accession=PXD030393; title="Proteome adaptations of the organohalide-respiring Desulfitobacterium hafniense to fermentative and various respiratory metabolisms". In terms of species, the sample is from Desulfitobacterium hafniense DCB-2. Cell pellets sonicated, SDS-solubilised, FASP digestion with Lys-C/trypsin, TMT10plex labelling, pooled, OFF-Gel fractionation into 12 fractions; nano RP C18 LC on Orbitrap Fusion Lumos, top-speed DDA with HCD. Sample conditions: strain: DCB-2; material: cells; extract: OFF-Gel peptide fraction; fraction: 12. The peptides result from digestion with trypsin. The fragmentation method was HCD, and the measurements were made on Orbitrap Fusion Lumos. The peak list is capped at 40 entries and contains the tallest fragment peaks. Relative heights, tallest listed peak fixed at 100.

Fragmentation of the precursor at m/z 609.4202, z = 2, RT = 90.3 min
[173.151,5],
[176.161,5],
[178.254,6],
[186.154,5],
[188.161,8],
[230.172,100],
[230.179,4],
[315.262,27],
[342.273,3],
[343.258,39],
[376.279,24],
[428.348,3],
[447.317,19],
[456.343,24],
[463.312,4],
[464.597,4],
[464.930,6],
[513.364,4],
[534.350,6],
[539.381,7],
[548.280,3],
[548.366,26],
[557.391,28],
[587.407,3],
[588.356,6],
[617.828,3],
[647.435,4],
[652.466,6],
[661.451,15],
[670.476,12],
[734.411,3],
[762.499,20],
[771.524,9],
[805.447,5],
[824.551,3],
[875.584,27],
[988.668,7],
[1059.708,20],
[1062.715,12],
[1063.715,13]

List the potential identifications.
(tmt)-ILTITAK(tmt)
Match confidence: 99%
Alternative assignments: none found

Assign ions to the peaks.
cleaved tag at 230.17; a1 at 315.26; b1 at 343.26; y1 at 376.28; a2 at 428.35; y2 at 447.32; b2 at 456.34; b3-H2O at 539.38; y3 at 548.37; b3 at 557.39; b4-H2O at 652.47; y4 at 661.45; b4 at 670.48; y5 at 762.50; b5 at 771.52; b6-H2O at 824.55; y6 at 875.58

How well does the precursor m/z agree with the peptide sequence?
Calculated m/z: 609.4153; error: +8.0 ppm.

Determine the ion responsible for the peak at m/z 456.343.
For m/z 456.343, the assignment is b2: the first 2 residues (IL), charge 1+.